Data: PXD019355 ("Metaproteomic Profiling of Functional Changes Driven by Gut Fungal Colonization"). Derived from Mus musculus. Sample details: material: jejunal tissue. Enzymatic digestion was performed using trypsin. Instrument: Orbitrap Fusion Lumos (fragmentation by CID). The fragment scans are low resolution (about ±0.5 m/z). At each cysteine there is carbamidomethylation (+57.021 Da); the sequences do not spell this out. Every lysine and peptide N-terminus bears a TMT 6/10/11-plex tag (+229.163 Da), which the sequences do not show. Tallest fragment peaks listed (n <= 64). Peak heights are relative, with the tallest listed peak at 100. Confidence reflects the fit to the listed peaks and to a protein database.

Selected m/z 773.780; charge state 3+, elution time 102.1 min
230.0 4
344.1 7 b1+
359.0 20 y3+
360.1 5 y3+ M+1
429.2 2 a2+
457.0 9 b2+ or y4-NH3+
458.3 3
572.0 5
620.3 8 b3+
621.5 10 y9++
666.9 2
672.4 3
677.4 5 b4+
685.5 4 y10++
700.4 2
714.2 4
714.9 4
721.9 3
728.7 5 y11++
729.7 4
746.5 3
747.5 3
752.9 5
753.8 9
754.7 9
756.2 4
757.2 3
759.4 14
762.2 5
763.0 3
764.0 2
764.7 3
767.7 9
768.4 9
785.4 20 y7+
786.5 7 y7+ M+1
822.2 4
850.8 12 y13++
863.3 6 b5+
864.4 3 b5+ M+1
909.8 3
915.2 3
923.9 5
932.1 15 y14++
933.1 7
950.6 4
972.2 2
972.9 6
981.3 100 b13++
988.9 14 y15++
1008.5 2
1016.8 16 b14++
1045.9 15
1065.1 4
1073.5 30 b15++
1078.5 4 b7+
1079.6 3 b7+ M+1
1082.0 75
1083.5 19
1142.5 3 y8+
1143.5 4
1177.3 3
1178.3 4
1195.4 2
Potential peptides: {"NLYGWSQVKPTLDALR": "99%"}
Elemental formula: C101[13C]8H173N25[15N]2O28
Theoretical neutral mass: 2318.3152 Da
Intensity explained: 53%
Cleavages seen: 12 of 15
Species: Mus musculus
Observed mass: 2318.318 Da
Specificity: one end was not made by the enzyme